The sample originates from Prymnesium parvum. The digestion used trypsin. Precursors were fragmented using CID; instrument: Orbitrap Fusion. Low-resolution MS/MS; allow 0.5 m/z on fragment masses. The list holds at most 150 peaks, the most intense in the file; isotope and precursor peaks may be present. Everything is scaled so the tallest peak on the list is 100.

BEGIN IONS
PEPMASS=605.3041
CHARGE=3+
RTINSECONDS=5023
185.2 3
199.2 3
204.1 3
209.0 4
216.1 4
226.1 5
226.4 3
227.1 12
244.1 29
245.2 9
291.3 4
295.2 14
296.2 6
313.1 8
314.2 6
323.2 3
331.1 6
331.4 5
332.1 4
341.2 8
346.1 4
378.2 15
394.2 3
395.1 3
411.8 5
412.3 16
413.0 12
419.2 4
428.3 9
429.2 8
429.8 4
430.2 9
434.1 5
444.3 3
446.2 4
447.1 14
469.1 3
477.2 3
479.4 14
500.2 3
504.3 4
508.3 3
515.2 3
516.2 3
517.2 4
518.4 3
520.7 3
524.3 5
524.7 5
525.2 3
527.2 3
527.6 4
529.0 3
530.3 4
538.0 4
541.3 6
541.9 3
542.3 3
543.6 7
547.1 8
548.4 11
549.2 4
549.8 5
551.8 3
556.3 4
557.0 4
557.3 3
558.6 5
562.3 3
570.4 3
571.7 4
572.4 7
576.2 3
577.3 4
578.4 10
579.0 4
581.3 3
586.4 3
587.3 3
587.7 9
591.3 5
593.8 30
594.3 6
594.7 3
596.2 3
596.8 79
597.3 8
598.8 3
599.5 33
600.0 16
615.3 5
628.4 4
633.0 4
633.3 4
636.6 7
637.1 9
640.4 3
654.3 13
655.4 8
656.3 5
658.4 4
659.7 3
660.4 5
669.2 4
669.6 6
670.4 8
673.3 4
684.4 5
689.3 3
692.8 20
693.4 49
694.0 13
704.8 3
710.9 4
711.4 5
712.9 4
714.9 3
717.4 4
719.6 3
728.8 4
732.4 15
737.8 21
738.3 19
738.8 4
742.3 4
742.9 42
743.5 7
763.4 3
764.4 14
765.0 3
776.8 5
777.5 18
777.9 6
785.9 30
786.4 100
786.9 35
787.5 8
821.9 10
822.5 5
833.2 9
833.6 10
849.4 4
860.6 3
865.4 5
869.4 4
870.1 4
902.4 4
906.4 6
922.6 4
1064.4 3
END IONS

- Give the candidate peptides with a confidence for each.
  DQSVLENLHTTFGQPK (secure, 99%)

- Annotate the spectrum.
  b2-NH3 or y2-NH3 = 227.1, y2 or b2 = 244.1, b3 = 331.1, y4-NH3 or b4-H2O = 412.3, b4 = 430.2, y5 = 576.2, p-H2O(3+) = 599.5, b6-H2O = 654.3, y12(2+) = 692.8, y13(2+) = 742.9, y14(2+) or b14(2+) = 785.9

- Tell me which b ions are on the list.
  b3 and b4.

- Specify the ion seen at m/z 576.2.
  At m/z 576.2: y5, corresponding to the last 5 residues (FGQPK), charge 1+.

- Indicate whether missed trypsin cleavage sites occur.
  Zero missed sites.